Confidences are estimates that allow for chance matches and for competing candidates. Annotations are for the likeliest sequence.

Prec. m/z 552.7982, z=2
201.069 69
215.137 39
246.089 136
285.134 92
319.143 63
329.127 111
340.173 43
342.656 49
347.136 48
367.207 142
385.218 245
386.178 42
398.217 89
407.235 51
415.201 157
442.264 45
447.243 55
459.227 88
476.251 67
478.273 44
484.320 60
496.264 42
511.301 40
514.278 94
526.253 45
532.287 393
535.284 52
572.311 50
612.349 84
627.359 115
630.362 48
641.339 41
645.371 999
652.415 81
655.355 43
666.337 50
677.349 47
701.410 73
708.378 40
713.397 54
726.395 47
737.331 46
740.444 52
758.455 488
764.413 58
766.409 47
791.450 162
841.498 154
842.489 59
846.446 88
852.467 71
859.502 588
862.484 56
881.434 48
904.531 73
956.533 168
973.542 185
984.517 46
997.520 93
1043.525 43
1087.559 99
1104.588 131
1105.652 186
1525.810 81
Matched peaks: 385.218: y3 +HTK, 532.287: y4 +F, 645.371: y5 +I, 758.455: y6 +I, 859.502: y7 +T, 973.542: y8 +N, 246.089: b2 +MN, 347.136: b3 +T, 367.207: y3-H2O, 514.278: y4-H2O, 627.359: y5-H2O, 740.444: y6-H2O, 841.498: y7-H2O, 478.273: y8-H2O²⁺, 329.127: b3-H2O, 319.143: a3, 1104.588: precursor, 215.137: TI internal, 285.134: FH internal, 386.178: FHT internal, 398.217: IFH internal, 442.264: NTII internal, 511.301: IIFH internal
Possible sequences:
1) MNTIIFHTK (confidence 99%)
PTMs: none
Calculated monoisotopic mass: 1103.5798 Da
Bonds covered: 6 of 8
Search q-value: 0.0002
Source protein: Nck-associated protein 1 (Nckap1, P28660)
Protein's organism: Mus musculus
Order not fixed by the main ion series: H7-K9

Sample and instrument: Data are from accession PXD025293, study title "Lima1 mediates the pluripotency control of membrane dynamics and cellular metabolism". The sample material stems from Mus musculus. Conditions of this sample: treatment: proximity-dependent biotinylation of Lima1 interactors; extract: anti-biotin antibody enrichment of biotinylated peptides. The protease here was trypsin. What were the spectra measured on? timsTOF Pro. Fragment peaks have been charge-reduced to 1+ wherever their charge could be determined.